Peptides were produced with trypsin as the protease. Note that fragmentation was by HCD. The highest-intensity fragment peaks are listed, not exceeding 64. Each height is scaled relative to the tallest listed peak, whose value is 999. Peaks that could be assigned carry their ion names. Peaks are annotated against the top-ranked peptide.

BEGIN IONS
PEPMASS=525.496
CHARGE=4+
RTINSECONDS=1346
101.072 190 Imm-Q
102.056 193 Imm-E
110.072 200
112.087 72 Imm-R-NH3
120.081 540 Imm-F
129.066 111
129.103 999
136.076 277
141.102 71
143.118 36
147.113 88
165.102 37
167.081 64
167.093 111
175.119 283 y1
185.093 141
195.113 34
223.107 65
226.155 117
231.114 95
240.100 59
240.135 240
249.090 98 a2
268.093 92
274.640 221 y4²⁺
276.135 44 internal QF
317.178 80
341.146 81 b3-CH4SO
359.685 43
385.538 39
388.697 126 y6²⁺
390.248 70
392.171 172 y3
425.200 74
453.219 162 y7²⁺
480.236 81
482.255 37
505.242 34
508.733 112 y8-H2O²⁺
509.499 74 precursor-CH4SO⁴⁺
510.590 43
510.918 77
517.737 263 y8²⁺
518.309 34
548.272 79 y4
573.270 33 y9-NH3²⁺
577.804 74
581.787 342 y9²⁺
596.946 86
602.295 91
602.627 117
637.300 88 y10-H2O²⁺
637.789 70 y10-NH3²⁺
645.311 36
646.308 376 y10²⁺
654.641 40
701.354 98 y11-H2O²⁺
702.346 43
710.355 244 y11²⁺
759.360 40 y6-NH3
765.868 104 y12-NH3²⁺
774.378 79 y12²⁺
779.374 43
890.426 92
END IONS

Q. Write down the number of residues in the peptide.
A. The peptide has 16 residues.

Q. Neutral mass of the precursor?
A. First m/z − 1.00728, then × 4: 2097.955 Da.

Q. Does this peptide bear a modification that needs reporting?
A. Yes. Mods: oxidation on M1 and carbamidomethylation on C15.

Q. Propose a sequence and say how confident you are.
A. M(ox)EQFQKEKEELDRGC(cam)R
P(correct): 0.99

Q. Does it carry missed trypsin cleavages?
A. Missed cleavages: 3; C-terminal to K6, K8 and R13.

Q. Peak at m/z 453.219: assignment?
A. The signal at m/z 453.219 is annotated y7²⁺: the last 7 residues (ELDRGCR), charge 2+.

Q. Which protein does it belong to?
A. Hsp90 co-chaperone Cdc37 (CDC37, Q16543), residues 40 to 55.